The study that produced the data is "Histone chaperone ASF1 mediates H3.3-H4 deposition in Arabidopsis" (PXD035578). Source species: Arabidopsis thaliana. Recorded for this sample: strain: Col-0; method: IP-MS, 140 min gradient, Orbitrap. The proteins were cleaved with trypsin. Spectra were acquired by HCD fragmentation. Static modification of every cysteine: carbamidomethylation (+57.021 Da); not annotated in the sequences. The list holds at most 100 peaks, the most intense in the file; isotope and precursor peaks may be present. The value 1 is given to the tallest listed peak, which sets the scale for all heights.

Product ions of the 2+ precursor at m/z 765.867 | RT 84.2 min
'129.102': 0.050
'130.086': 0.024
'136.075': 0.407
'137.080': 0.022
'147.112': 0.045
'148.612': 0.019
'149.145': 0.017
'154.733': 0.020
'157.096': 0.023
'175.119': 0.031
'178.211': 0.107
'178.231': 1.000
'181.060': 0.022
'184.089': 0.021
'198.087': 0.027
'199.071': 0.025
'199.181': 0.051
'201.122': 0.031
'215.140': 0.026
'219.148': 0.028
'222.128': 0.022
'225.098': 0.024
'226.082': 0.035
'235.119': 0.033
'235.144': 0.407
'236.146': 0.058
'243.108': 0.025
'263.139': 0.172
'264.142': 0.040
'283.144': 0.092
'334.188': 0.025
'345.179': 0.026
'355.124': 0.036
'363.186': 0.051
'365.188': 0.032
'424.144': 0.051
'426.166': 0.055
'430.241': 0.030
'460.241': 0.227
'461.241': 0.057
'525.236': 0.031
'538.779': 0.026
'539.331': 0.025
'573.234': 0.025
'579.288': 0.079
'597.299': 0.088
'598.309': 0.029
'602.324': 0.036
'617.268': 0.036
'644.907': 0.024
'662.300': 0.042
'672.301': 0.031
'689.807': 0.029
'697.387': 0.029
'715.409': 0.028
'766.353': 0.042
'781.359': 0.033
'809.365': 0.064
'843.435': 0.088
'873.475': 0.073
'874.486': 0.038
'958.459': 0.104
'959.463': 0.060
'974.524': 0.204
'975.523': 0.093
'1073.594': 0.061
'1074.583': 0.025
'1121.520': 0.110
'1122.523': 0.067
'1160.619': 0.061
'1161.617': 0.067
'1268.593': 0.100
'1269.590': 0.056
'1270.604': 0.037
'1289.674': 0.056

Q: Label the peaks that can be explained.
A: 147.112 y1 +K; 363.186 y3 +SE; 460.241 y4 +P; 597.299 y5 +H; 843.435 y7 +FV; 958.459 y8 +D; 1121.520 y9 +Y; 1268.593 y10 +F; 263.139 b2 +YV; 129.102 y1-H2O; 130.086 y1-NH3; 345.179 y3-H2O; 579.288 y5-H2O; 235.144 a2; 334.188 internal VHP; 426.166 internal FYD; 525.236 internal VFYD; 573.234 internal FYDF; 136.075 Y immonium; 137.080 Y immonium isotope; 236.146 a2 isotope; 264.142 b2 isotope; 461.241 y4 isotope; 959.463 y8 isotope; 1122.523 y9 isotope; 1269.590 y10 isotope; 1270.604 y10 2nd isotope

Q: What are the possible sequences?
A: {"YVFYDFVHPSEK": "very strong, 99%"}

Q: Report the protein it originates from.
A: GDSL esterase/lipase EXL4 (EXL4, Q0WUV7), residues 314 to 325 (other genes whose proteins hold it: 1).

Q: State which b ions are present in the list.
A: b2.